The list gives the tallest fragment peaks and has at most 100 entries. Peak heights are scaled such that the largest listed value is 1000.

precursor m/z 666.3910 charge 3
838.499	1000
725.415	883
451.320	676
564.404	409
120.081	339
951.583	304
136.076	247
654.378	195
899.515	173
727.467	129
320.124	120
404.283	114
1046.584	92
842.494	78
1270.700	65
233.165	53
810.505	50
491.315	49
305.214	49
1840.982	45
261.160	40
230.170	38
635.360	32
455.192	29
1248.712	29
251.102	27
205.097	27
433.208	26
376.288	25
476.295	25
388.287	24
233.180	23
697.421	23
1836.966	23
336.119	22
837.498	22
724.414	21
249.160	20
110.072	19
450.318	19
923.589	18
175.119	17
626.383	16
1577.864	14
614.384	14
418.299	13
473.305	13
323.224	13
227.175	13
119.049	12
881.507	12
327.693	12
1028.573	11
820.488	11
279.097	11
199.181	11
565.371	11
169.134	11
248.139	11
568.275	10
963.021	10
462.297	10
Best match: [+304.2071]-VSYALLFGDYLK[+304.2071]
Probability: 0.99
Mods: a TMTpro tag on the N-terminus and a TMTpro tag on K12; Share of listed intensity explained: 91%; Bonds covered: 11 of 11; Source protein: Protein sel-1 homolog 1 (SEL1L, A0A9F2WH90); Location: 232-243; Species: Python bivittatus; Precursor neutral mass: 1996.151 Da; Stretches of unproven order: none
Annotation:
mz,ion
838.499,b5
725.415,b4
451.320,y1
564.404,y2
120.081,imm F
951.583,b6
136.076,imm Y
654.378,b3
899.515,y5
727.467,y3
320.124,internal FGD
404.283,b1
1046.584,y6
842.494,y4
1270.700,b9
233.165,internal LF-CO
810.505,a5
491.315,b2
305.214,cleaved tag
261.160,internal LF
251.102,internal SY
205.097,internal FG
433.208,internal LFGD
376.288,a1
697.421,a4
336.119,internal GDY
923.589,a6
626.383,a3
473.305,b2-H2O
227.175,internal LL
881.507,y5-H2O
1028.573,y6-H2O
820.488,b5-H2O
279.097,internal DY
199.181,internal LL-CO

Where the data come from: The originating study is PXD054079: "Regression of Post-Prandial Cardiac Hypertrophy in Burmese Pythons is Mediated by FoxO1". Source species: Python bivittatus. Experimental condition: material: heart ventricle tissue; mixed: pooled feeding timepoints (TMT multiplex). The peptides result from digestion with trypsin. Instrument | Q Exactive HF-X. The peak lists were processed by MaxQuant, which moves fragments of known charge to their 1+ m/z.